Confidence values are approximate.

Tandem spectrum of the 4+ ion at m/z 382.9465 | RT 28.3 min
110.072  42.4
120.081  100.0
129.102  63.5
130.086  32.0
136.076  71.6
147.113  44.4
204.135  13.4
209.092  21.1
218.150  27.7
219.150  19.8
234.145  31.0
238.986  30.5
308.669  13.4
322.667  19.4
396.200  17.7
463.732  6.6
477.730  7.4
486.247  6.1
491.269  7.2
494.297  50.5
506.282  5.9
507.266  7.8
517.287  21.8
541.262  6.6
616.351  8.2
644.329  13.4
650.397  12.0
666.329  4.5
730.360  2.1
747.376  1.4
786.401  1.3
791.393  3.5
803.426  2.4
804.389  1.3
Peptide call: HIQQHFYQNVSK
Match confidence: near certain, 99%
Molecular formula: C69H101N21O19
Calculated monoisotopic mass: 1527.7583 Da
Explained intensity: 63%
Neutral mass: 1527.757 Da
Order taken from the database: H1-Q4, Q8-V10
Peak identities:
110.072  42.4 = Imm-H
120.081  100.0 = Imm-F
129.102  63.5 = y1-H2O
130.086  32.0 = y1-NH3
136.076  71.6 = Imm-Y
147.113  44.4 = y1
204.135  13.4 = unassigned
209.092  21.1 = unassigned
218.150  27.7 = unassigned
219.150  19.8 = unassigned
234.145  31.0 = y2
238.986  30.5 = unassigned
308.669  13.4 = unassigned
322.667  19.4 = b5²⁺
396.200  17.7 = b6²⁺
463.732  6.6 = unassigned
477.730  7.4 = b7²⁺
486.247  6.1 = unassigned
491.269  7.2 = unassigned
494.297  50.5 = unassigned
506.282  5.9 = unassigned
507.266  7.8 = b4
517.287  21.8 = unassigned
541.262  6.6 = unassigned
616.351  8.2 = unassigned
644.329  13.4 = b5
650.397  12.0 = unassigned
666.329  4.5 = unassigned
730.360  2.1 = unassigned
747.376  1.4 = unassigned
786.401  1.3 = unassigned
791.393  3.5 = b6
803.426  2.4 = unassigned
804.389  1.3 = unassigned

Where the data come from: Biological source: Mus musculus. Conditions of this sample: material: nuclear extract; extract: GFP-trap immunoprecipitate. enzyme=trypsin. Spectra were recorded on Q Exactive HF-X using HCD fragmentation.